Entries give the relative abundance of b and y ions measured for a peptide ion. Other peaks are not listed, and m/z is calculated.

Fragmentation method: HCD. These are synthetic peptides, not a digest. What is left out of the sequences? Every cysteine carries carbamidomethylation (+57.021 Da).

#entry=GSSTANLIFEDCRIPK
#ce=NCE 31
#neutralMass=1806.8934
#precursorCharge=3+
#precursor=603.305
#Product m/z|RelativeIntensity|Annotation
145.061|567|b2
147.113|607|y1
232.093|59|b3
244.166|999|y2
337.194|94|y5^2
357.250|25|y3
394.708|12|y6^2
404.178|10|b5
532.763|330|y8^2
589.305|643|y9^2
631.305|42|b7
645.847|236|y10^2
673.381|250|y5
702.869|521|y11^2
726.333|23|b13^2
738.387|512|y12^2
744.389|11|b8
788.408|374|y6
788.911|159|y13^2
831.401|88|b15^2
832.427|273|y14^2
917.451|236|y7
1064.519|656|y8
1177.603|151|y9
1404.730|17|y11
$$$$

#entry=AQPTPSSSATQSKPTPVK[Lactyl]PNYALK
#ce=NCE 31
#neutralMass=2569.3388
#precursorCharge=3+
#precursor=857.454
#Product m/z|RelativeIntensity|Annotation
147.113|344|y1
200.103|999|b2
260.197|171|y2
297.156|26|b3
331.234|25|y3
398.203|163|b4
494.297|42|y4
495.256|26|b5
551.319|135|y9^2
650.369|100|y11^2
705.393|406|y6
714.417|47|y12^2
756.352|9|b8
757.932|29|y13^2
821.962|59|y14^2
827.389|46|b9
872.486|154|y15^2
905.509|53|y7
908.004|46|y16^2
951.520|84|y17^2
995.036|109|y18^2
1038.552|177|y19^2
1087.079|720|y20^2
1101.630|53|y9
1143.528|14|b12
1186.129|818|y22^2
1299.731|334|y11
1427.826|26|y12
1514.858|11|y13
1642.916|31|y14
1743.964|77|y15
$$$$

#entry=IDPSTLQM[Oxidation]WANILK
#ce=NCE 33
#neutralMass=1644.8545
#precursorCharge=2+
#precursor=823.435
#Product m/z|RelativeIntensity|Annotation
147.113|848|y1
229.118|489|b2
260.197|803|y2
373.281|235|y3
487.324|613|y4
514.251|155|b5
558.361|541|y5
709.379|999|y12^2
744.440|430|y6
891.476|788|y7
1019.534|907|y8
1088.508|111|b9
1132.618|659|y9
1159.545|164|b10
1233.666|498|y10
1320.698|421|y11
1417.751|280|y12
$$$$

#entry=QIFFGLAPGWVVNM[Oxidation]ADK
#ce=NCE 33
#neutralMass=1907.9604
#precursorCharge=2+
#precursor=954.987
#Product m/z|RelativeIntensity|Annotation
147.113|33|y1
242.150|523|b2
262.140|49|y2
333.177|49|y3
389.218|356|b3
480.212|94|y4
536.287|80|b4
566.776|51|y10^2
593.308|89|b5
594.255|281|y5
602.295|32|y11^2
693.324|243|y6
706.392|36|b6
777.429|40|b7
792.392|141|y7
978.471|49|y8
1035.493|99|y9
1132.546|999|y10
1203.583|296|y11
1316.667|37|y12
1373.688|148|y13
1520.757|79|y14
1667.825|65|y15
$$$$